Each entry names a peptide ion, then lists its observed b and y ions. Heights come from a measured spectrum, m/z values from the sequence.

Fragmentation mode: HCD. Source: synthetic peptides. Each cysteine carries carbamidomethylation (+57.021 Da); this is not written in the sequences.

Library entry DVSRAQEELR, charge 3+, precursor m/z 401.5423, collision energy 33
175.119/20.0 [y1]
215.103/3.0 [b2]
288.203/27.0 [y2]
417.246/7.0 [y3]
451.246/4.0 [y7(2+)]
494.762/100.0 [y8(2+)]
529.273/2.0 [b5]
544.296/7.0 [y9(2+)]
546.288/9.0 [y4]
657.331/4.0 [b6]
674.347/7.0 [y5]
745.384/12.0 [y6]

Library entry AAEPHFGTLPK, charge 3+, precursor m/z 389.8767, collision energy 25
143.081/23.0 [b2]
147.113/5.0 [y1]
244.166/35.0 [y2]
272.124/1.0 [b3]
357.250/2.0 [y3]
400.227/43.0 [y7(2+)]
448.753/100.0 [y8(2+)]
513.274/5.0 [y9(2+)]
515.319/10.0 [y5]
548.793/26.0 [y10(2+)]
662.387/18.0 [y6]
799.446/5.0 [y7]
896.499/8.0 [y8]

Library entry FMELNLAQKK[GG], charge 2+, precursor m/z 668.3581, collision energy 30
261.156/31.0 [y1]
279.116/67.0 [b2]
389.251/51.0 [y2]
408.159/74.0 [b3]
408.240/5.0 [y6(2+)]
517.309/24.0 [y3]
521.243/9.0 [b4]
588.346/100.0 [y4]
594.824/8.0 [y9(2+)]
635.286/9.0 [b5]
701.430/41.0 [y5]
748.370/14.0 [b6]
815.473/91.0 [y6]
928.557/63.0 [y7]
1057.600/77.0 [y8]
1188.641/9.0 [y9]

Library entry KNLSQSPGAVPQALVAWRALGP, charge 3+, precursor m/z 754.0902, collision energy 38
116.071/38.4 [y1]
173.092/65.1 [y2]
243.145/7.0 [b2]
356.229/9.3 [b3]
406.717/3.5 [b8(2+)]
442.235/2.3 [b9(2+)]
443.261/4.7 [b4]
491.769/2.3 [b10(2+)]
513.314/23.3 [y5]
571.320/10.5 [b5]
639.844/5.8 [b13(2+)]
658.352/20.9 [b6]
699.394/53.5 [y6]
753.433/3.5 [y15(2+)]
755.405/2.3 [b7]
770.431/100.0 [y7]
812.426/15.1 [b8]
869.499/82.6 [y8]
883.463/34.9 [b9]
982.532/88.4 [b10]
1053.620/45.3 [y10]
1181.679/11.6 [y11]
1278.732/25.6 [y12]

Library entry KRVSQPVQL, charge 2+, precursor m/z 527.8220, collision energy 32
132.102/8.0 [y1]
260.160/30.0 [y2]
285.203/3.0 [b2]
300.185/7.0 [b5(2+)]
348.711/54.0 [b6(2+)]
359.229/1.0 [y3]
398.245/51.0 [b7(2+)]
456.282/12.0 [y4]
462.275/34.0 [b8(2+)]
471.304/6.0 [b4]
599.362/86.0 [b5]
696.415/7.0 [b6]
795.484/100.0 [b7]
923.542/11.0 [b8]
926.542/1.0 [y8]

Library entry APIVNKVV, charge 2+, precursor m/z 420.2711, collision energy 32
118.086/32.0 [y1]
169.097/93.0 [b2]
217.155/17.0 [y2]
282.181/26.0 [b3]
336.226/3.0 [y6(2+)]
345.250/28.0 [y3]
381.250/12.0 [b4]
384.753/100.0 [y7(2+)]
459.293/30.0 [y4]
495.293/9.0 [b5]
558.361/67.0 [y5]
623.388/19.0 [b6]
671.445/35.0 [y6]
722.456/8.0 [b7]
768.498/8.0 [y7]